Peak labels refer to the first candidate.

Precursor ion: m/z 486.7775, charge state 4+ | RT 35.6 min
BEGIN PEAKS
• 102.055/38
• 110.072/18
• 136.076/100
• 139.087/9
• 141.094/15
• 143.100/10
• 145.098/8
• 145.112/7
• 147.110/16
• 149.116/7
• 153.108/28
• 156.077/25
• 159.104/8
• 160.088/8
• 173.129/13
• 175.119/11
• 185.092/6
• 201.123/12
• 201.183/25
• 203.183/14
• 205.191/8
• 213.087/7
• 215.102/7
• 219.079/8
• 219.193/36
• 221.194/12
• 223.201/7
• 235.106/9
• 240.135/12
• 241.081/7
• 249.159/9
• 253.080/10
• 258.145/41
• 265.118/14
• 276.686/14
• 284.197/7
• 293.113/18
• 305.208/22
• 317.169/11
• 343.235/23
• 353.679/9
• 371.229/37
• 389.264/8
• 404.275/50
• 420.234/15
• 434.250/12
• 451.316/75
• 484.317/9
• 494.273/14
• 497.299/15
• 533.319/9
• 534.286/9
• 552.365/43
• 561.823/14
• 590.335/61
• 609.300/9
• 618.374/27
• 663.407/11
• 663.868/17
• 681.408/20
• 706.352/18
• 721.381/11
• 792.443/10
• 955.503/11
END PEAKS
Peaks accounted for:
- 451.32: y1
- 389.26: y4²⁺
- 497.30: y6²⁺
- 561.82: y7²⁺
- 590.34: y8²⁺
- 663.87: y9²⁺
- 721.38: y10²⁺
- 404.28: b1
- 618.37: b3
- 102.06: E immonium
Plausible peptides:
  (+304.21)-VVDFGESEAVRK(+304.21) | 0.99
Modified residues: an iTRAQ 8-plex tag on the N-terminus and an iTRAQ 8-plex tag on K12; Formula: C72[13C]14H142N22[15N]2O26; Calculated mass: 1943.0937 Da; Mass error: -6.6 ppm; Matched intensity: 27%

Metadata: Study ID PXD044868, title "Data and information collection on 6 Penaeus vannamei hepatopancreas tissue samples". Source species: Penaeus vannamei. Recorded for this sample: material: hepatopancreas; treatment: white spot syndrome virus infection; time: 12 h post infection. Protein cleavage by trypsin. Instrument: Q Exactive HF.